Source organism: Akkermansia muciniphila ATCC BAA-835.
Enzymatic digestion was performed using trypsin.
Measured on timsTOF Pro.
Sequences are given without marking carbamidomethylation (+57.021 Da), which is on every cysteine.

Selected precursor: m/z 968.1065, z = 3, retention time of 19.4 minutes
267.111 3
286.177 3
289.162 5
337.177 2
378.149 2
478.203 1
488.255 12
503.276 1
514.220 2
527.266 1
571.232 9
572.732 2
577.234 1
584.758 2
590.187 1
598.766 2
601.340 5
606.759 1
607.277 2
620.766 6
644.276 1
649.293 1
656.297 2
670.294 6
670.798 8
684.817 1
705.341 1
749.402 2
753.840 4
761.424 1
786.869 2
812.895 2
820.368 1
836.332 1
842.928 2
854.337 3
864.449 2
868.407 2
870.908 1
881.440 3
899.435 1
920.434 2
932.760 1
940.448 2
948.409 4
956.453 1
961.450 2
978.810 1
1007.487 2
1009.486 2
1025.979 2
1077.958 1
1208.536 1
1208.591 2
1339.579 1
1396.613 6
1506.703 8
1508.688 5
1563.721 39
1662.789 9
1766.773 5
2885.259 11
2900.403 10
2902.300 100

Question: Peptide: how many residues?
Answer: Number of residues: 27.

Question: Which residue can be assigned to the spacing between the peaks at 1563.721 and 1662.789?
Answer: For a gap of 99.068, the match is valine (V), with residue mass 99.068.

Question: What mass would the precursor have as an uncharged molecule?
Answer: The calculation (m/z − 1.00728) × 3 returns 2901.298 Da.

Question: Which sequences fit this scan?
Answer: EHPSGSCVTADVVGPICESGDFLAQNR (very strong)

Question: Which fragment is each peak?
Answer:
  267.11 b(2)
  289.16 y(2)
  378.15 b(7)^2+
  478.20 b(9)^2+
  488.26 y(4)
  571.23 b(11)^2+
  577.23 b(6)-H2O
  601.34 y(5)
  620.77 b(12)^2+
  670.29 b(13)^2+
  670.80 b(13)^2+ M+1
  705.34 y(12)^2+
  753.84 y(13)^2+
  836.33 b(8)-H2O
  854.34 b(8)
  881.44 y(16)^2+
  948.41 b(18)^2+
  1007.49 y(9)
  1077.96 b(21)^2+
  1339.58 b(13)
  1396.61 b(14)
  1506.70 y(13)
  1563.72 y(14)
  1662.79 y(15)
  1766.77 b(17)
  2902.30 parent

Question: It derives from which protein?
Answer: Diaminopimelate decarboxylase (lysA, B2UQ22), residues 340 to 366.

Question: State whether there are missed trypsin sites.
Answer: Count: 0.

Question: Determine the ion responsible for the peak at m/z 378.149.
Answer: m/z 378.149 is identified as b(7)^2+, representing the first 7 residues (EHPSGSC), charge 2+.